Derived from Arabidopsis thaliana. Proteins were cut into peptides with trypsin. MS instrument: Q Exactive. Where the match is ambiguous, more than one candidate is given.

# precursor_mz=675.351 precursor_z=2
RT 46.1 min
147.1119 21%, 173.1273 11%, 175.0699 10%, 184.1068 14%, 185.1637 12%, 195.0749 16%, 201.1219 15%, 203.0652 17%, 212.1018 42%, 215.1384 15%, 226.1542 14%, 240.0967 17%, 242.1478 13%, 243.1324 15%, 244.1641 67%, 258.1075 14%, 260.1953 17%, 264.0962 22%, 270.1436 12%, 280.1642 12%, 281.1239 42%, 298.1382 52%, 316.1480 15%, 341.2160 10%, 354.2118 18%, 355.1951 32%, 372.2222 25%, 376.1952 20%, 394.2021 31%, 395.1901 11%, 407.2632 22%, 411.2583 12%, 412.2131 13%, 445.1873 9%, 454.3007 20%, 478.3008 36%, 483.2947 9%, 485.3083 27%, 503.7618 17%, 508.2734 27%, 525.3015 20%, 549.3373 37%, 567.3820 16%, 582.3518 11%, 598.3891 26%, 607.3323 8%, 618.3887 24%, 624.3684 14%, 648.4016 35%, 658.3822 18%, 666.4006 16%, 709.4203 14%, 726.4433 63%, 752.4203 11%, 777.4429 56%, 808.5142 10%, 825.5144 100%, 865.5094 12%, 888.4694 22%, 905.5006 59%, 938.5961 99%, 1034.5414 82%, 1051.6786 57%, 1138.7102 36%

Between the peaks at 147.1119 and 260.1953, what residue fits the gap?
Peak-to-peak difference 113.0834; matches leucine or isoleucine (L/I), residue mass 113.0841.

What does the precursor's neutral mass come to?
1348.687 Da = 2 × (m/z − 1.00728).

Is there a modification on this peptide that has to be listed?
No reportable modification.

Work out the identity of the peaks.
147.1119	y_1 +K
260.1953	y_2 +I
407.2632	y_3 +F
478.3008	y_4 +A
549.3373	y_5 +A
648.4016	y_6 +V
777.4429	y_7 +E
905.5006	y_8 +Q
1034.5414	y_9 +E
203.0652	b_2 +DS
316.1480	b_3 +I
445.1873	b_4 +E
888.4694	y_8-NH3
298.1382	b_3-H2O
175.0699	a_2
242.1478	int(VAA)

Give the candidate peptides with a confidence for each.
DSIEQEVAAFIK 99%
Probable co-eluting peptide: NPSLLVQLLQPK (2+, m/z 675.41): b_2 212.1018, y_2 244.1641, y_3 372.2222, b_4 412.2131, y_4 485.3083, b_5 525.3015, y_5 598.3891, b_6 624.3684, y_6 726.4433, b_7 752.4203, y_7 825.5144, b_8 865.5094, y_8 938.5961, y_9 1051.6786, y_10 1138.7102